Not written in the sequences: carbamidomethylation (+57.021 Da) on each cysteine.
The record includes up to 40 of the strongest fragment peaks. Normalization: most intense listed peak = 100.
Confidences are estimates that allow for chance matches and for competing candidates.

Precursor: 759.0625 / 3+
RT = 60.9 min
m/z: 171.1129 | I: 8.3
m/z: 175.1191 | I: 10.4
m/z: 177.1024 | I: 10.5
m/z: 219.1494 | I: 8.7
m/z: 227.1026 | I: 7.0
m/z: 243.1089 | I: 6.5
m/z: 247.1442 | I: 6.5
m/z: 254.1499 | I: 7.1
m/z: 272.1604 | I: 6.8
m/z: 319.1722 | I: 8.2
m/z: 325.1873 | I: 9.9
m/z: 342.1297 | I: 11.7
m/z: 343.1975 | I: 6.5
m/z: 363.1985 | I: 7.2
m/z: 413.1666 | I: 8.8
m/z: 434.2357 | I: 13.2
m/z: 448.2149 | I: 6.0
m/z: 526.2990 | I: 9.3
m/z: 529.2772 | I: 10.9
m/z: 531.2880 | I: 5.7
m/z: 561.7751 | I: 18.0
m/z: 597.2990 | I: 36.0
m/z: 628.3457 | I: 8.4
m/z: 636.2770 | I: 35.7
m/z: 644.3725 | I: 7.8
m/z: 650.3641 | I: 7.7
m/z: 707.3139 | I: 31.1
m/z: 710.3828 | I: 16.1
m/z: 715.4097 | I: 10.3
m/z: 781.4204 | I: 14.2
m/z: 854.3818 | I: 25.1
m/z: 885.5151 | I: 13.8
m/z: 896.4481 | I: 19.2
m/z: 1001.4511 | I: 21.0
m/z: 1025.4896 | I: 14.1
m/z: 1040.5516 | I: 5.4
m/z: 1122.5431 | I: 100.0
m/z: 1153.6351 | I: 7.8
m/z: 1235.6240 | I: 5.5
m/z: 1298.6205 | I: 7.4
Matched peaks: y1 (175.12) | y3 (363.20) | y4 (434.24) | y5 (597.30) | y6 (710.38) | y7 (781.42) | y8 (896.45) | y9 (1025.49) | y10 (1122.54) | y10(2+) (561.78) | y11 (1235.62) | b2 (171.11) | b3 (272.16) | b4 (343.20) | b5 (529.28) | b6 (628.35) | b11 (1040.55) | b12 (1153.64) | b3-18 (254.15) | b4-18 (325.19) | PE internal (227.10) | GAN internal (243.11) | PED internal (342.13) | PEDA internal (413.17)
Best match: AVTAWVGLGANLPEDAIYASTR
How sure: 99%
Chemical formula: C102H159N27O32
Precursor error: +0.5 ppm
Intensity explained: 63%
Bond coverage: 15 of 21
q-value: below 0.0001
Species: Cupriavidus necator
Order taken from the database: A1-V2, G7-N11, S20-T21
Likely also present: VHGLSGVMQGEM(ox)LEFPGNTFGLALNLER, 4+, precursor 758.88. Ions: y4 (531.29) | y5 (644.37) | b7 (650.36) | y6 (715.41) | y8 (885.52)

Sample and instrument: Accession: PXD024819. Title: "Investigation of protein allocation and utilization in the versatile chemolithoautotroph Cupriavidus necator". Sample from Cupriavidus necator H16. Conditions of this sample: strain: H16 (DSM 428); genome: GCA_000009285.2; material: whole cells; setting: chemostat steady state; medium: minimal medium, ammonium limitation (fructose carbon source); dilution rate: 0.25 per hour. The protease here was trypsin. Spectra from Q Exactive HF, fragmentation method HCD.